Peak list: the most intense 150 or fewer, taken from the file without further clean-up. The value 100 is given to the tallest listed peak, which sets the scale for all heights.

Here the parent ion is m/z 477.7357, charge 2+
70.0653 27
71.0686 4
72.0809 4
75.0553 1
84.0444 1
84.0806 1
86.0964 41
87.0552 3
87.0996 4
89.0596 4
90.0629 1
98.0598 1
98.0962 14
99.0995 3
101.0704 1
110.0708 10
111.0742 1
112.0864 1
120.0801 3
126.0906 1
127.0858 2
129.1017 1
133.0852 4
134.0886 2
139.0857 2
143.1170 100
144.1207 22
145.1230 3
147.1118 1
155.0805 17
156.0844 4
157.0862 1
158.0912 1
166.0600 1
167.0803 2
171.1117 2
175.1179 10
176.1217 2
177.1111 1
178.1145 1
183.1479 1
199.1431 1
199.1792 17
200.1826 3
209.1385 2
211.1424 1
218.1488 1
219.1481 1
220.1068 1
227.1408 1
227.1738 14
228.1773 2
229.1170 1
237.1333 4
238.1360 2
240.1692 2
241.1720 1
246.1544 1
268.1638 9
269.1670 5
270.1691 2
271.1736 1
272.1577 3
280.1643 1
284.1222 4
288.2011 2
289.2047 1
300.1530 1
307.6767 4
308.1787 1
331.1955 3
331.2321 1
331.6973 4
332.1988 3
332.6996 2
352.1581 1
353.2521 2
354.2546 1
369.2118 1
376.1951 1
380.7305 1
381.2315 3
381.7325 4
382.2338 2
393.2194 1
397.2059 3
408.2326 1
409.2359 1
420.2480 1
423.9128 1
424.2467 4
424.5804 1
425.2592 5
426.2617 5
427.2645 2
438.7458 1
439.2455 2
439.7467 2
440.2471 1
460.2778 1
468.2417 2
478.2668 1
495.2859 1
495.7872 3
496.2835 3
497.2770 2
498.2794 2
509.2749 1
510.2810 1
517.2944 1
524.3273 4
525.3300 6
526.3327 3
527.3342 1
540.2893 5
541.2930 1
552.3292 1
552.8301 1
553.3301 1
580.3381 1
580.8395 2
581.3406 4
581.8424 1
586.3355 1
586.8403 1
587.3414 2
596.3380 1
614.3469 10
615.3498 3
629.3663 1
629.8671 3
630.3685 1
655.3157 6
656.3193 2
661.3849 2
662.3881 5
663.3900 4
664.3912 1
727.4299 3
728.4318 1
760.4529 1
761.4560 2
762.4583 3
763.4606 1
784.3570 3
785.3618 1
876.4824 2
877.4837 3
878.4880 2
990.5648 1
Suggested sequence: [Carbamidomethyl]-LEDFFAR [favoured]
Measured neutral mass: 953.457 Da
Annotated peaks: {"84.0444": "Imm-E-H2O", "86.0964": "Imm-L/I", "87.0996": "Imm-L/I M+1", "112.0864": "Imm-R-NH3", "120.0801": "Imm-F", "143.1170": "a1", "144.1207": "a1 M+1", "145.1230": "a1 M+2", "171.1117": "b1", "175.1179": "y1", "176.1217": "y1 M+1", "246.1544": "y2", "272.1577": "a2", "300.1530": "b2", "376.1951": "y3-NH3", "393.2194": "y3", "540.2893": "y4", "541.2930": "y4 M+1", "655.3157": "y5", "656.3193": "y5 M+1", "784.3570": "y6", "785.3618": "y6 M+1"}

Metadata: The sample material stems from Homo sapiens. Recorded for this sample: strain: HepG2; material: cell lysate; genotype: stable expression of FLAG-tagged CAD; treatment: pull-down with bait FLAG-CAD; extract: anti-FLAG M2 affinity purification, on-bead tryptic digest. Protease for the digest: trypsin. The mass spectrometer used was Q Exactive, with HCD as the fragmentation method.